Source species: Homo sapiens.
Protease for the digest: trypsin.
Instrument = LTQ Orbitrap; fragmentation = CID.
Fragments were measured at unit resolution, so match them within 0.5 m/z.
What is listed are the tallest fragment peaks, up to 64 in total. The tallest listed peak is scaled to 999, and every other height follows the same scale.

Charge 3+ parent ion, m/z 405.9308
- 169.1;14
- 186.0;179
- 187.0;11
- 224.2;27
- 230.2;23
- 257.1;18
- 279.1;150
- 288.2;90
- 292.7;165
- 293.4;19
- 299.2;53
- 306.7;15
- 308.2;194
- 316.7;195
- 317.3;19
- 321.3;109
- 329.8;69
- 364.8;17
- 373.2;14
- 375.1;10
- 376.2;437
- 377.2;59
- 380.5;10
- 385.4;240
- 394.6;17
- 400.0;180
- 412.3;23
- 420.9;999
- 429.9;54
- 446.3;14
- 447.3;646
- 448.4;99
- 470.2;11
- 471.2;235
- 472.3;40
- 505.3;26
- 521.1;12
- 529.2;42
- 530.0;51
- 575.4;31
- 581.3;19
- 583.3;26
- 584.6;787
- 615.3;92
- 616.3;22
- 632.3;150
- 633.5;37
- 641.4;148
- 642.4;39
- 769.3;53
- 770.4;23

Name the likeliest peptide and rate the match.
(tmt)-QIIGQAK(tmt) (0.99)

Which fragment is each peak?
mz,ion
420.9,b6++
447.3,y2
376.2,y1
385.4,b5++
471.2,b2
316.7,y4++
308.2,y4-NH3++ or y4-H2O++
400.0,precursor-H2O+++
292.7,b3++
632.3,y4
641.4,b4
321.3,b4++
448.4,y2 iso1
288.2,y3++
377.2,y1 iso1
429.9,y6++
769.3,b5
472.3,b2 iso1
642.4,b4 iso1
633.5,y4 iso1
575.4,y3
224.2,y2++
770.4,b5 iso1

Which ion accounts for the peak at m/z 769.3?
mz=769.3; ion=b5; description=the first 5 residues (QIIGQ), charge 1+

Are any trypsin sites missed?
None were missed.

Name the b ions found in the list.
b2, b3, b4, b5 and b6.